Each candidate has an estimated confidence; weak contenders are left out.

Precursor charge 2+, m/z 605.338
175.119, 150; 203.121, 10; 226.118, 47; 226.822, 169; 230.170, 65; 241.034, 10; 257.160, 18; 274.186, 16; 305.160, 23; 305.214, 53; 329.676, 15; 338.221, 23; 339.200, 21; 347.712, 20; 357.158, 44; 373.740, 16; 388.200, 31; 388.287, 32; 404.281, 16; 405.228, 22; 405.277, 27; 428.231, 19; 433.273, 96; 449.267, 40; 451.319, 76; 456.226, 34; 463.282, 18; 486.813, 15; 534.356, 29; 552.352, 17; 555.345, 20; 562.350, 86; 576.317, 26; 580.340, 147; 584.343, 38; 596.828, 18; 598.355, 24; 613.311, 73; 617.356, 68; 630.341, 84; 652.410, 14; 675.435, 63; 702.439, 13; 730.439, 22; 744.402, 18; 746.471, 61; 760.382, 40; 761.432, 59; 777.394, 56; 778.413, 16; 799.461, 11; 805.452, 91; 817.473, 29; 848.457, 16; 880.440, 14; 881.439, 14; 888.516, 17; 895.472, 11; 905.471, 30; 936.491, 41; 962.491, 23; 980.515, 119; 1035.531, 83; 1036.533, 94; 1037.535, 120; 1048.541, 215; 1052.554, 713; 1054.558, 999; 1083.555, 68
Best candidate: (tmtpro)-QFPQMVR [98%]
Share of listed intensity explained: 19%
Observed mass: 1208.661 Da
Explained peaks: 175.119 y1, 257.160 y2-NH3, 274.186 y2, 305.214 cleaved tag, 388.200 y3-NH3, 405.228 y3, 405.277 a1, 433.273 b1, 580.340 b2, 596.828 precursor-NH3^2, 613.311 y5-NH3, 630.341 y5, 760.382 y6-NH3, 805.452 b4, 936.491 b5

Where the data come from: Proteolysis was carried out with trypsin. Data were collected on Orbitrap Fusion Lumos.